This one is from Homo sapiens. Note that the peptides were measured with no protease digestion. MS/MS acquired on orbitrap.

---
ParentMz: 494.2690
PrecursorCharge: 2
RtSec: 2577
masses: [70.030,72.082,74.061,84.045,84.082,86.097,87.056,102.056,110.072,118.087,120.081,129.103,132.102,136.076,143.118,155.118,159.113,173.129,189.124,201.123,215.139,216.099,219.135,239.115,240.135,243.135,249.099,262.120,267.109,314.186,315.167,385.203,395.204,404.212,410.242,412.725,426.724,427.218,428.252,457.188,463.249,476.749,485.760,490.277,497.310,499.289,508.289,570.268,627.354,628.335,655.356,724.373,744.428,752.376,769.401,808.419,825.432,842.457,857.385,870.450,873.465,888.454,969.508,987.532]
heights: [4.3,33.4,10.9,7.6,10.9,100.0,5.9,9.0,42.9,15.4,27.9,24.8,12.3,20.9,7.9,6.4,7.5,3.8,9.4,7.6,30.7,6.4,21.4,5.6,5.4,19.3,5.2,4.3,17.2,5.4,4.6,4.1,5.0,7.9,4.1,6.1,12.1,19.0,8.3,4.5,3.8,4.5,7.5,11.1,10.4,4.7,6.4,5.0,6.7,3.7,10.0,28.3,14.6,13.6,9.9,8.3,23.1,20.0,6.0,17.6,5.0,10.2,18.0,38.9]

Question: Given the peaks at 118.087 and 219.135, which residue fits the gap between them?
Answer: The gap comes to 101.048. The residue that fits is threonine (T), residue mass 101.048.

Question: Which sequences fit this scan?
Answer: HEKIFNTV
Confidence: 0.99

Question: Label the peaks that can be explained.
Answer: 86.097 imm(L/I), 110.072 imm(H), 987.532 precursor, 72.082 imm(V), 120.081 imm(F), 219.135 y(2), 842.457 a(7), 427.218 b(7)-NH3++, 870.450 b(7), 267.109 b(2), 118.087 y(1), 752.376 b(6)-NH3, 426.724 b(7)-H2O++, 490.277 b(4)-H2O, 84.082 imm(K-NH3), 74.061 imm(T), 655.356 b(5), 769.401 b(6), 102.056 imm(E), 84.045 imm(E-H2O), 201.123 y(2)-H2O, 508.289 b(4), 216.099 internal NT, 87.056 imm(N), 239.115 a(2), 249.099 b(2)-H2O, 395.204 b(3), 315.167 y(3)-H2O, 262.120 internal FN, 385.203 b(6)++

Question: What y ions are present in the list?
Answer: y1 and y2.

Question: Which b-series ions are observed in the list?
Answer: b2, b3, b4, b5, b6 and b7.